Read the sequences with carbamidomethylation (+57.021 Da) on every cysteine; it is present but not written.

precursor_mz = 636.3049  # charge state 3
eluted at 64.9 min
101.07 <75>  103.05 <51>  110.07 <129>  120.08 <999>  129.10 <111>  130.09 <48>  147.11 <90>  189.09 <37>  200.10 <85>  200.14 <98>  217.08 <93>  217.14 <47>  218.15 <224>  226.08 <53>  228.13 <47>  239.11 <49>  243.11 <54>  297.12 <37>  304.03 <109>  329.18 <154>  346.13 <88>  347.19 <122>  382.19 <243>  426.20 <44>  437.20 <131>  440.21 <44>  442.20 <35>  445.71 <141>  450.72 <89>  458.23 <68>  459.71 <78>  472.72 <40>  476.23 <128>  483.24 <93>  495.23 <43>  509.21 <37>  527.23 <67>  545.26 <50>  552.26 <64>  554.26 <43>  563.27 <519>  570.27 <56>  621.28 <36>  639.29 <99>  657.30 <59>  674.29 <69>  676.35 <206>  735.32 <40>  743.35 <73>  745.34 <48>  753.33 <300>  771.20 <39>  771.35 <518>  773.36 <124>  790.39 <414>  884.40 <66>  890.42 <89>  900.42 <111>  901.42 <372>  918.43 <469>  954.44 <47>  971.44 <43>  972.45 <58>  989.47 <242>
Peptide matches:
1. MLHTSSNFAQNLSEEAK [almost certain]
Molecular formula: C80H127N23O29S
Calculated monoisotopic mass: 1905.8891 Da
Error: +2.0 ppm
Matched intensity: 74%
Bonds covered: 14 of 16
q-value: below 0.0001
Neutral mass: 1905.893 Da
Residues whose order the peaks leave open: M1-H3
What each peak is:
  147.11 y1 +K
  218.15 y2 +A
  347.19 y3 +E
  476.23 y4 +E
  563.27 y5 +S
  676.35 y6 +L
  790.39 y7 +N
  382.19 b3 +MLH
  483.24 b4 +T
  570.27 b5 +S
  657.30 b6 +S
  771.35 b7 +N
  459.71 b8^2 +F
  495.23 b9^2 +A
  129.10 y1-H2O
  130.09 y1-NH3
  200.14 y2-H2O
  329.18 y3-H2O
  458.23 y4-H2O
  545.26 y5-H2O
  773.36 y7-NH3
  901.42 y8-NH3
  450.72 y8-H2O^2
  552.26 b5-H2O
  639.29 b6-H2O
  753.33 b7-H2O
  971.44 b9-H2O
  217.14 a2
  743.35 a7
  189.09 internal-TS
  200.10 internal-AQ
  217.08 internal-SE
  228.13 internal-NL
  239.11 internal-HT
  243.11 internal-QN
  346.13 internal-SEE
  101.07 immonium Q
  110.07 immonium H
  120.08 immonium F

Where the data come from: Species sampled: Helicobacter cinaedi CCUG 18818 = ATCC BAA-847. The digest was prepared with trypsin. Run on Q Exactive HF.